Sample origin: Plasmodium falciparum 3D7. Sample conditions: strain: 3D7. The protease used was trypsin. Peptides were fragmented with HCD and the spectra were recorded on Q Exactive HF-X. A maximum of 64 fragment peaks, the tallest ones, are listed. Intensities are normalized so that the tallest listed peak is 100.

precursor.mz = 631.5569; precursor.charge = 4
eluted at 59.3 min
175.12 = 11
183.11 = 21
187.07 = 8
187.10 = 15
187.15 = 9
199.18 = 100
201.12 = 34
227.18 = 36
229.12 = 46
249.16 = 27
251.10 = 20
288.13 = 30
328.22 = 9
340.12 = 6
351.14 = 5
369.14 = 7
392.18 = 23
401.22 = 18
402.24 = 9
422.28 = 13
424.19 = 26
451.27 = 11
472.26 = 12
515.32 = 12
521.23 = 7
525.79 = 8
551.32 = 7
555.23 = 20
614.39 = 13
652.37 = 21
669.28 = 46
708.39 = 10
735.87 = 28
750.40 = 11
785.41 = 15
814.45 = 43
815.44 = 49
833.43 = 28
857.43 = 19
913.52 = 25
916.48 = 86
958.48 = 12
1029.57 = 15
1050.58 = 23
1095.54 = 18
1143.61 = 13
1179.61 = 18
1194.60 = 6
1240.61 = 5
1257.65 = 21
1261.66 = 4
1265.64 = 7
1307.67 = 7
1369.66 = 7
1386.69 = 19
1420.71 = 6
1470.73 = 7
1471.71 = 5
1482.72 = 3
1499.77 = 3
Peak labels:
y1: 175.12
y3: 451.27
y6: 814.45
y7: 913.52
y8: 1050.58
y8 2+: 525.79
y9: 1179.61
y10: 1307.67
y11: 1470.73
y11 2+: 735.87
y12 2+: 785.41
b4: 424.19
b5: 555.23
b6: 669.28
Proposed peptide: THNAMNVDAVYQEHVSYIYLR, near certain, 99%
Modifications: none | Calculated mass: 2522.2012 Da | Mass error: -1.1 ppm | Explained intensity: 25% | From protein: Heat shock protein 101 (PF3D7_1116800, Q8IIJ8) | Observed mass: 2522.198 Da | Stretches of unproven order: T1-A4, V7-A9, S16-I18, Y19-L20